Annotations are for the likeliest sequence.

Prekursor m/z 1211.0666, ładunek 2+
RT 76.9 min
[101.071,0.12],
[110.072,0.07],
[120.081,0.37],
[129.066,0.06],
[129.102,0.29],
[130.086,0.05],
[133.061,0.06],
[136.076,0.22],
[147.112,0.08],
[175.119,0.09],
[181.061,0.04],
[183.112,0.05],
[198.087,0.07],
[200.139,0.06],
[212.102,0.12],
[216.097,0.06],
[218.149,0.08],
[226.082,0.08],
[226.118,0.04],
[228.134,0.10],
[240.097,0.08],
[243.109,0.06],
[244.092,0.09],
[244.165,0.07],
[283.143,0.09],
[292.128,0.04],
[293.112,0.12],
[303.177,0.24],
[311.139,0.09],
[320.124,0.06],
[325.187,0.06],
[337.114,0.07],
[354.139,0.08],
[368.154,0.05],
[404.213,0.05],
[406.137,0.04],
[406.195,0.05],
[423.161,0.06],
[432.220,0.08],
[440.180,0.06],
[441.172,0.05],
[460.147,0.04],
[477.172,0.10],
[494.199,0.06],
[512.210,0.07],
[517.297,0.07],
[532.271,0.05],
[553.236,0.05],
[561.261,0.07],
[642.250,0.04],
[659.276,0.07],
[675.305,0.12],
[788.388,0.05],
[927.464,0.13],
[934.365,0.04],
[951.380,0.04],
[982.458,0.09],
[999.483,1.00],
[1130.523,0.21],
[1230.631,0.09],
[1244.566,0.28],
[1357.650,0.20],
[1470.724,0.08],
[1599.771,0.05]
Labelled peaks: y1 +R 175.119, y2 +Q 303.177, y3 +E 432.220, y4 +E 561.261, y5 +N 675.305, y6 +L 788.388, y8 +PN 999.483, y9 +M 1130.523, y10 +N 1244.566, y11 +L 1357.650, y12 +I 1470.724, y13 +E 1599.771, b2 +D[Dehydrated]Q 226.082, b3 +Q 354.139, b4 +S 441.172, b5 +A 512.210, b6 +F 659.276, b8 +YE 951.380, y8-17 982.458, b3-17 337.114, b4-18 423.161, b5-18 494.199, b6-17 642.250, a2 198.087, internal LN-28 200.139, internal PN 212.102, internal QS 216.097, internal LN 228.134, internal NE 244.092, internal FY-28 283.143, internal YE 293.112, internal FY 311.139, internal PNL 325.187, internal YEI 406.195, internal FYE 440.180, imm Q 101.071, imm F 120.081, imm Y 136.076
Sequences that fit:
* D[Dehydrated]QQSAFYEILNMPNLNEEQR 75%
* DQQS[Dehydrated]AFYEILNMPNLNEEQR 10%
The fragments leave the site open.
Source protein: Immunoglobulin G-binding protein A (spa, P38507)

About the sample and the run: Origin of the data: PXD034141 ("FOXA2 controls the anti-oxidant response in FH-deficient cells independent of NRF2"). In terms of species, the sample is from Mus musculus. Experimental condition: strain: Fh1-/- clone 1 cell line; material: cells; genotype: Fh1 knockout; treatment: normal IgG pull-down; time: 48 hours culture; extract: RIME immunoprecipitation, on-bead tryptic digest. The peptides come from proteins digested with trypsin. Mass spectrometer: Q Exactive HF. Fragmentation method: HCD.